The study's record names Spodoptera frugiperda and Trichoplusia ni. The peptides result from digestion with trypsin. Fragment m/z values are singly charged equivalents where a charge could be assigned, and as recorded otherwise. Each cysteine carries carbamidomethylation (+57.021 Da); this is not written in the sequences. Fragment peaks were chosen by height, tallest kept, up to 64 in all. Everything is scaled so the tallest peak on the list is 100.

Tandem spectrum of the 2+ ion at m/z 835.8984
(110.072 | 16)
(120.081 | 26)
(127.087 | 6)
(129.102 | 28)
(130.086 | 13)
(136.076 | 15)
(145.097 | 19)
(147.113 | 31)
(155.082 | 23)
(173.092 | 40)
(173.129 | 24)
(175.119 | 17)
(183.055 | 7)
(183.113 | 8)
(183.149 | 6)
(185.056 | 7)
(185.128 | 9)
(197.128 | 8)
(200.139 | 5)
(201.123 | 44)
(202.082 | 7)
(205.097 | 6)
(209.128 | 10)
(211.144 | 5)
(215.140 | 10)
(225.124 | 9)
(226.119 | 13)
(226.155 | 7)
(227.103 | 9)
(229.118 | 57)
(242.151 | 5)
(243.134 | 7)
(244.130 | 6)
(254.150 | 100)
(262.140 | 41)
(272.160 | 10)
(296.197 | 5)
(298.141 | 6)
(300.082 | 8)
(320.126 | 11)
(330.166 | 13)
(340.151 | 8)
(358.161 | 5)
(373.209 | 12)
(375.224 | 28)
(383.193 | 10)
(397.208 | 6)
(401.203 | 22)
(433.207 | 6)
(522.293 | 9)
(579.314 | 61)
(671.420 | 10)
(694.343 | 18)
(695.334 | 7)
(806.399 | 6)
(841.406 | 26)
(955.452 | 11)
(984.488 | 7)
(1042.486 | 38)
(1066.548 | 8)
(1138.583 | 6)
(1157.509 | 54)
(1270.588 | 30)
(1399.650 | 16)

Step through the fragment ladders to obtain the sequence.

The precursor sits at m/z 835.8984 with charge 2+, so the neutral mass is 1669.782 Da.

Take water plus a proton (19.018) as the start and read the y series from the C-terminus:
y1 147.113: +128.095 = K
y2 262.140: +115.027 = D
y3 375.224: +113.084 = L/I
y4 522.293: +147.069 = F
y5 579.314: +57.021 = G
y6 694.343: +115.029 = a mass that would fit D
y7 841.406: +147.063 = F
y8 955.452: +114.046 = N
y9 1042.486: +87.034 = S
y10 1157.509: +115.023 = D
y11 1270.588: +113.079 = L/I
y12 1399.650: +129.062 = E
Gap from the last y ion to MH+: 271.14 = a gap (could be D + R, in either order)

Start at 1.007 (a proton) and follow the b series from the N-terminus:
b2 173.092: +172.085 = a gap (could be A + T, in either order)
b3 272.160: +99.068 = V
b4 401.203: +129.043 = E

These steps get as far as [172.085]VELDSNF[115.029]GFLDK, leaving the gaps open. Mass does not tell L from I, so L stands for either.

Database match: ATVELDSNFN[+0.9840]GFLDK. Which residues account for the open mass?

AT weighs 172.085, for the gap of 172.085.
N[+0.9840] weighs 115.027, for the gap of 115.029.
The whole peptide comes to 1669.784 Da, against 1669.782 measured.

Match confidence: near certain
Labelled peaks: imm(F) at 120.081, y1-H2O at 129.102, y1-NH3 at 130.086, a2 at 145.097, y1 at 147.113, b2-H2O at 155.082, b2 at 173.092, TV-CO internal at 173.129, TV-H2O internal at 183.113, TV internal at 201.123, SN internal at 202.082, GF internal at 205.097, EL-CO internal at 215.140, EL-H2O internal at 225.124, VE internal at 229.118, EL internal at 243.134, y2-H2O at 244.130, b3-H2O at 254.150, y2 at 262.140, b3 at 272.160, FN[+0.9840]G internal at 320.126, TVE internal at 330.166, ELD-H2O internal at 340.151, ELD internal at 358.161, a4 at 373.209, y3 at 375.224, b4-H2O at 383.193, b4 at 401.203, N[+0.9840]GFL internal at 433.207, y4 at 522.293, y5 at 579.314, y6 at 694.343, y7 at 841.406, y8 at 955.452, y9 at 1042.486, y10 at 1157.509, y11 at 1270.588, y12 at 1399.650